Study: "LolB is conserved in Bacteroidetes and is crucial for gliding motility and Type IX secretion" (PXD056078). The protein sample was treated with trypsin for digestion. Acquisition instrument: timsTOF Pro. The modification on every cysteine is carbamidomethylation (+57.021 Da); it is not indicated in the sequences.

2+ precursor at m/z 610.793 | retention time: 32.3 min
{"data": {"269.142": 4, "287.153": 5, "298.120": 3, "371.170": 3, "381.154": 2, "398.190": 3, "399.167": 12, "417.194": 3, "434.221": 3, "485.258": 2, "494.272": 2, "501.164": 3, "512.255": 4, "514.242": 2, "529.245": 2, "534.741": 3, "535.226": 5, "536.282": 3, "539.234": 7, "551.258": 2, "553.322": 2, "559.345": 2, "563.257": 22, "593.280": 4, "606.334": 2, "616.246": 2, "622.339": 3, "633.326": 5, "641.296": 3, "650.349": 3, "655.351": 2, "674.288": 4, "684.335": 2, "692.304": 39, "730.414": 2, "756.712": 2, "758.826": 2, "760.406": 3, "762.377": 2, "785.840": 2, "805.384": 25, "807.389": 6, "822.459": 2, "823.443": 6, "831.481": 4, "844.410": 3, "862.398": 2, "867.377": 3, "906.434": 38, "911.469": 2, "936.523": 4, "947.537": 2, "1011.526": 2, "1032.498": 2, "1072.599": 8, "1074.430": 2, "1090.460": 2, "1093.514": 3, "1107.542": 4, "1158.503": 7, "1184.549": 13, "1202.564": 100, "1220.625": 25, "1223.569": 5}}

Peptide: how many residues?
The peptide is 9 residues long.

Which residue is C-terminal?
Arginine, symbol R.

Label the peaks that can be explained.
434.221 (y3 +CVR), 563.257 (y4 +E), 692.304 (y5 +E), 805.384 (y6 +L), 906.434 (y7 +T), 417.194 (y3-NH3), 674.288 (y5-H2O), 298.120 (b2-NH3), 398.190 (b3-H2O), 399.167 (b3-NH3), 512.255 (b4-NH3), 641.296 (b5-NH3), 287.153 (a2)

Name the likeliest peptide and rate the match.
{"QWTLEECVR": "very strong"}

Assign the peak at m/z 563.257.
m/z 563.257 is labelled y4, which refers to the last 4 residues (ECVR), charge 1+.

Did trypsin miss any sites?
There are none.